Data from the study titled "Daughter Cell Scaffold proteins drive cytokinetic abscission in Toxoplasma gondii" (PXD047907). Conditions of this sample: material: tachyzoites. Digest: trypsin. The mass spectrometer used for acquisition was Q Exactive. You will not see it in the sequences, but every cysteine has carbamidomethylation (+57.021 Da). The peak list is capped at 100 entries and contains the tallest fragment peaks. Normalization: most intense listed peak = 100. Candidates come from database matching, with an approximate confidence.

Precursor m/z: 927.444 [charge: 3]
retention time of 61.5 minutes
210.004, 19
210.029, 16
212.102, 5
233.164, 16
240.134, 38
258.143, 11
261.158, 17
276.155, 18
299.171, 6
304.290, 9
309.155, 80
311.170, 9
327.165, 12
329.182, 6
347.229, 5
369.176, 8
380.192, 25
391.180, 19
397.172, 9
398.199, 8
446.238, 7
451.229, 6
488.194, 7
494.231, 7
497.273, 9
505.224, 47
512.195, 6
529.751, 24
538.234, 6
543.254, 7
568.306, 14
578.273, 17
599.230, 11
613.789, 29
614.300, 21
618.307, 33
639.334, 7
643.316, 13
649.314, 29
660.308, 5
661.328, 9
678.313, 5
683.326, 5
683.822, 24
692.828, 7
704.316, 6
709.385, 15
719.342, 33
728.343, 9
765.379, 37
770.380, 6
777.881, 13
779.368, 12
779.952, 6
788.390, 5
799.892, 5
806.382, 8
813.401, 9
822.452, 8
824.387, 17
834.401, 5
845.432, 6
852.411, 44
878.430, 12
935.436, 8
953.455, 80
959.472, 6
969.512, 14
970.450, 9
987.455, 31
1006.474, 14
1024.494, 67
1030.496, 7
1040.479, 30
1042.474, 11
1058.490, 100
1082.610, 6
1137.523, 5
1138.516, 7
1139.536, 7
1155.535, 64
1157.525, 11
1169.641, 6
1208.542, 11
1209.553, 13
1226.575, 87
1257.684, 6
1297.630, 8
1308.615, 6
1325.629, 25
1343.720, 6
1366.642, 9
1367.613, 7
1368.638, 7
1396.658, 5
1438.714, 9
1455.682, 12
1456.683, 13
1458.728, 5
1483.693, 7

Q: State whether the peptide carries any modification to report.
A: Modifications to report: none.

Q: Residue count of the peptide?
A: 27 residues.

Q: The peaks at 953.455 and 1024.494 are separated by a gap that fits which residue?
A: Measured gap 71.039 versus residue mass 71.037: a match to alanine (A).

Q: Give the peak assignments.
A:
233.164 a2
240.134 internal APA
258.143 y2-18
261.158 b2
276.155 y2
299.171 internal LGQ
311.170 internal APAA
327.165 internal PAAS
329.182 internal ASAV
391.180 y3
398.199 internal PAASA
446.238 b4
488.194 y4-17
497.273 internal PAASAV
505.224 y4
578.273 y10(2+)
613.789 y11(2+)
618.307 y5
643.316 b7-18
661.328 b7
765.379 y6
777.881 y15(2+)
806.382 b8-18
813.401 y16(2+)
824.387 b8
834.401 y7-18
852.411 y7
935.436 y8-18
953.455 y8
970.450 y19-17(2+)
987.455 b9
1006.474 y9-18
1024.494 y9
1030.496 a10
1040.479 b10-18
1058.490 b10
1137.523 b11-18
1138.516 b11-17
1139.536 y22(2+)
1155.535 b11
1208.542 y11-18
1209.553 b12-17
1226.575 b12
1297.630 b13
1308.615 y12-17
1325.629 y12
1366.642 b14-18
1367.613 b14-17
1396.658 y13
1455.682 b15
1456.683 b15 isotope
1483.693 y14

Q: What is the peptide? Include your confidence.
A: FLGQGSAYYAPAASAVAMATSFLNDEK
Certainty: 99%

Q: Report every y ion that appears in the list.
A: y2, y3, y4, y5, y6, y7, y8, y9, y10, y11, y12, y13, y14, y15, y16 and y22.